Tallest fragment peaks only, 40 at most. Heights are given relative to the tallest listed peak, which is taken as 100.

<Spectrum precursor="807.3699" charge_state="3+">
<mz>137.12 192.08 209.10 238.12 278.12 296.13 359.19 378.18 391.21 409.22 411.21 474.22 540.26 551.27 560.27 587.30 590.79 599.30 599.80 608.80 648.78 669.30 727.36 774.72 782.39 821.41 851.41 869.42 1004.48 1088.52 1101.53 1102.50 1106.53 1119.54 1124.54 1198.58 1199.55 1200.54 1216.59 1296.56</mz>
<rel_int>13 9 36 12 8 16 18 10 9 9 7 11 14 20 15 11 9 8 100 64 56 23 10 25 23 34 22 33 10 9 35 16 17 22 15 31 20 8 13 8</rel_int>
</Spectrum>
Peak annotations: 599.80 y12-H3PO4 2+ | 648.78 y12 2+ | 209.10 b2 | 1101.53 y11-H3PO4 | 821.41 y7 | 869.42 b8 | 1198.58 y12-H3PO4 | 774.72 p-H3PO4 3+ | 669.30 b6 | 782.39 b7 | 851.41 b8-H2O | 551.27 y11-H3PO4 2+ | 359.19 y3 | 296.13 b3 | 1124.54 b11 | 540.26 b5 | 587.30 y5 | 474.22 y4 | 1004.48 y10-H3PO4 | 727.36 y15-H3PO4 2+ | 409.22 b4 | 391.21 b4-H2O | 278.12 b3-H2O | 1296.56 y12 | 411.21 y7 2+
Likeliest peptide: AHSLMELSPSAPPGGS(ph)PHLDSSR(+10), 0.99
Mods: phosphorylation on S16 and a heavy SILAC label on R23
Elemental formula: C92[13C]6H157N26[15N]4O37PS
Precursor error: +0.5 ppm
Backbone bonds with an ion: 12 of 22
Protein: Stromal interaction molecule 1 (STIM1, Q13586)
Protein positions: 593-615
Protein's organism: Homo sapiens
Neutral mass: 2419.088 Da
Order not shown by the fragments: A1-H2, P9-A11, P12-S16, P17-H18, S21-R23

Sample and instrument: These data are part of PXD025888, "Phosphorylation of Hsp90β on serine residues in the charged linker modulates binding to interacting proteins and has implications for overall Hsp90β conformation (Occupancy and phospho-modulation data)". The sample derives from Homo sapiens. Spectra from Orbitrap Fusion.